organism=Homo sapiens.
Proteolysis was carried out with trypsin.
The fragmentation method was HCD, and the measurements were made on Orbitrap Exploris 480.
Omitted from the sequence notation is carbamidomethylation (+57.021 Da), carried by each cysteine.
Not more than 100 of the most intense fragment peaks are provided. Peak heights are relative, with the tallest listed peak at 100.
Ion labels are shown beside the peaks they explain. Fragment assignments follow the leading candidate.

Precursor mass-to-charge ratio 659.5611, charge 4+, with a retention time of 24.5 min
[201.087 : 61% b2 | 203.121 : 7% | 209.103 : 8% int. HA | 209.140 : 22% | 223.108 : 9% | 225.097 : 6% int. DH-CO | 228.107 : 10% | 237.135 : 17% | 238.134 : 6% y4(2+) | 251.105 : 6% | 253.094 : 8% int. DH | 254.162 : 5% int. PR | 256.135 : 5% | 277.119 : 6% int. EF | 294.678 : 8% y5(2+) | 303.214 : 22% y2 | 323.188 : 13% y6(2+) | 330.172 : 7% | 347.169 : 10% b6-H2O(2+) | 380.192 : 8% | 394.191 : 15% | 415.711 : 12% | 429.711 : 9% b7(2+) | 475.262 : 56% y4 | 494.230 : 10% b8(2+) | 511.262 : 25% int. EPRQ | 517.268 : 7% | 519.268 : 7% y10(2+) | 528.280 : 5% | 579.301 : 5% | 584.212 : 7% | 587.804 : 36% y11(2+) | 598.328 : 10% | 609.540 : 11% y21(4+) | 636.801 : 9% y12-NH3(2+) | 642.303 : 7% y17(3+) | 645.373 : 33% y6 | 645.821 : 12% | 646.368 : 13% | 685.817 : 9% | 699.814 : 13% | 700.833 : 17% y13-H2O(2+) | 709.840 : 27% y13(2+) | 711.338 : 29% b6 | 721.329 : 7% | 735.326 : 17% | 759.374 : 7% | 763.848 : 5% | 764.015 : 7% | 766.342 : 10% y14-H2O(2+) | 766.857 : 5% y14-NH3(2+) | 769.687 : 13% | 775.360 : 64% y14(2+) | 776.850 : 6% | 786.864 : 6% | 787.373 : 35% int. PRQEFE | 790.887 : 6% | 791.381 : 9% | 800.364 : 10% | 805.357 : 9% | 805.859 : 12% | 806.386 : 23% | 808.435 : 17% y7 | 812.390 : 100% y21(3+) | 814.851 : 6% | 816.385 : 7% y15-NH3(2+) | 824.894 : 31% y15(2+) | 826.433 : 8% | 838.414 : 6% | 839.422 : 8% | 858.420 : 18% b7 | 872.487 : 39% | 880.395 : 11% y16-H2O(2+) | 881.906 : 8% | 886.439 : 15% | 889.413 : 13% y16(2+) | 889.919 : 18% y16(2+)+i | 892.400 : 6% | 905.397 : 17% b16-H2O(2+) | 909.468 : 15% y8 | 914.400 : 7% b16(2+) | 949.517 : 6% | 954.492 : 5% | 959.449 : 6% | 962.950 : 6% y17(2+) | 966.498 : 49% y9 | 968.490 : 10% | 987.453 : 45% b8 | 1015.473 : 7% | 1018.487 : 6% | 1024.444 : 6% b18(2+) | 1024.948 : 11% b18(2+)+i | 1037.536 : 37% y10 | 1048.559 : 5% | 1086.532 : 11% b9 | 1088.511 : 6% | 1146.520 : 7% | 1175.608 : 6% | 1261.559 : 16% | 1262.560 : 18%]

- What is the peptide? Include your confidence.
  AEPRQEFEVMEDHAGTYGLGDRK
Confidence in the match: near certain
Other contenders: none close